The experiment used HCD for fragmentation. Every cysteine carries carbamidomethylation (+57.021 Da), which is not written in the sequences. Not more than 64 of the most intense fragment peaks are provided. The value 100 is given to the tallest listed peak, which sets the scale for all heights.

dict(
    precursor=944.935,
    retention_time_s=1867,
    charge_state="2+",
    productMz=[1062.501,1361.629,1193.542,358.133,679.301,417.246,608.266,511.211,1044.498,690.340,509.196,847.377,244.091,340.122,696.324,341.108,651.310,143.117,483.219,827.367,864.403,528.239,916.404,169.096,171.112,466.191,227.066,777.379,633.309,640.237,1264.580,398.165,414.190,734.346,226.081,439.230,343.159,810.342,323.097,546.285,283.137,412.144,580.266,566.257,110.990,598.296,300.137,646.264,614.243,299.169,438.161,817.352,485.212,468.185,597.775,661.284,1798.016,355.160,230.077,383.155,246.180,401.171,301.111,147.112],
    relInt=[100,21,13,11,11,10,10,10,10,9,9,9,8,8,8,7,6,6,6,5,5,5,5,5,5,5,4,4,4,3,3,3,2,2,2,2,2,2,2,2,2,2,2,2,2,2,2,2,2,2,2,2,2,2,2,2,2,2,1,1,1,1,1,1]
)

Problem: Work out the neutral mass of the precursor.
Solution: 1887.855 Da; that is (m/z − 1.00728) times 2.

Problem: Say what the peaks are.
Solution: y1 147.112 | y2 246.180 | y4 417.246 | y5 546.285 | y7 690.340 | y9 864.403 | y11 1062.501 | y12 1193.542 | y13 1264.580 | y14 1361.629 | b2 171.112 | b3 299.169 | b5 528.239 | b7 696.324 | b8 827.367 | y9-NH3 847.377 | y11-H2O 1044.498 | b5-NH3 511.211 | b6-NH3 608.266 | b7-NH3 679.301 | b8-NH3 810.342 | a2 143.117 | int(PA) 169.096 | int(DN) 230.077 | int(QD) 244.091 | int(NPA) 283.137 | int(PAM) 300.137 | int(EGN) 301.111 | int(VQD) 343.159 | int(QDN) 358.133 | int(DNPA) 398.165

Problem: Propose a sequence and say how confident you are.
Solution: AVQDNPAMPTSSGSEGNVK, high, 99%

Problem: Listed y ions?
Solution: y1, y2, y4, y5, y7, y9, y11, y12, y13 and y14.

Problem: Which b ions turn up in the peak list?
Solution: b2, b3, b5, b7 and b8.

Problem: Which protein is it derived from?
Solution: Caspase-1 (CASP1, P29466), residues 116 to 134.

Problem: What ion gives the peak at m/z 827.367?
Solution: The peak at m/z 827.367 comes from b8, that is, the first 8 residues (AVQDNPAM), charge 1+.